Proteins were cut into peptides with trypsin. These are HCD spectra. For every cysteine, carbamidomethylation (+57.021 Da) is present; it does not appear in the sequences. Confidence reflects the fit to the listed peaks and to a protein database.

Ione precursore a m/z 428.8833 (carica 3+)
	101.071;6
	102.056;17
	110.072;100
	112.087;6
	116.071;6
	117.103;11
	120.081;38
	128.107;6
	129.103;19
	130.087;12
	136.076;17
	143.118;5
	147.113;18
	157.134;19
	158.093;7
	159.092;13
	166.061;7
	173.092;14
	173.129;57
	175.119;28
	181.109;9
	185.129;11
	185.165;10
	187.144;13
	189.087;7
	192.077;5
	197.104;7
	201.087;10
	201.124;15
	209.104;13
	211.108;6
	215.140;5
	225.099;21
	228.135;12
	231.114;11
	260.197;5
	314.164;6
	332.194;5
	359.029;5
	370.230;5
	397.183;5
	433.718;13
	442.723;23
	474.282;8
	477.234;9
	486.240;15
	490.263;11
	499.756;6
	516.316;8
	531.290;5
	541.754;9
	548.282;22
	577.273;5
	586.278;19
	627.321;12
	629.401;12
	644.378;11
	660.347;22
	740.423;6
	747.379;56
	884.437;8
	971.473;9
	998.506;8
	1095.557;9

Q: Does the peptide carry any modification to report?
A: None.

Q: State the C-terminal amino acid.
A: Residue: arginine (R).

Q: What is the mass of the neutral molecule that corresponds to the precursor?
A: It comes to 1283.628 Da, via (m/z − 1.00728) × 3.

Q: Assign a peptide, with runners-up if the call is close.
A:
1. IAESHSGELWR (confidence 0.99)

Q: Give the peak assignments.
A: 110.072 imm(H), 747.379 y_6+, 175.119 y_1+, 442.723 y_7++, 660.347 y_5+, 225.099 int(SH), 586.278 y_10++, 157.134 a_2+, 102.056 imm(E), 486.240 y_8++, 173.092 int(AE-CO), 433.718 y_7-H2O++, 159.092 imm(W), 185.129 b_2+, 201.087 int(AE), 541.754 y_9-H2O++, 477.234 y_8-H2O++, 971.473 y_8+, 474.282 y_3+, 884.437 y_7+, 197.104 int(SH-CO), 158.093 y_1-NH3+, 112.087 imm(R-NH3), 577.273 y_10-H2O++

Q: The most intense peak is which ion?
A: The m/z 110.072 peak is imm(H), meaning the immonium ion of histidine.

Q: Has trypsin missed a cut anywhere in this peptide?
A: No missed cleavages.